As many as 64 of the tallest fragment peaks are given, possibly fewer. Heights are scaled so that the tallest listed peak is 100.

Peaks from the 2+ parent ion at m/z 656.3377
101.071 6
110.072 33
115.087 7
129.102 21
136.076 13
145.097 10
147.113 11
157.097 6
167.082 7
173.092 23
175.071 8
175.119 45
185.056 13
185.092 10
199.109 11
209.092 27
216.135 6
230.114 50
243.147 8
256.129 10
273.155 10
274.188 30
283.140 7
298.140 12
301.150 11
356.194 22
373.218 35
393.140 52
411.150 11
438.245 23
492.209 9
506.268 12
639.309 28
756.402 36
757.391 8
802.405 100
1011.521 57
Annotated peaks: 175.12: y1 +R | 274.19: y2 +V | 756.40: y7 | 1011.52: y10 +PSA | 506.27: y10++ | 173.09: b2 +TA | 230.11: b3 +G | 301.15: b4 +A | 283.14: b4-H2O | 145.10: a2 | 273.16: a4 | 256.13: internal APS | 101.07: imm(Q)
Top candidate: TAGAPSAPAQADVR - highly likely
Modifications: none; Monoisotopic mass: 1310.6579 Da; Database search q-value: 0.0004

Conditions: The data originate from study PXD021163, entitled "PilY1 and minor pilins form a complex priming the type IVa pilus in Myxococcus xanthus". Species: Myxococcus xanthus DK 1622. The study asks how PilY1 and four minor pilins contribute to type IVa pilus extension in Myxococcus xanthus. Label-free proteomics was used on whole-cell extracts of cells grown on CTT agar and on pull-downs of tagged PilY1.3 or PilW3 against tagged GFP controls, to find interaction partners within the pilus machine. Recorded for this sample: strain: DK1622 derivative. The digestion used trypsin. Recorded on Q Exactive.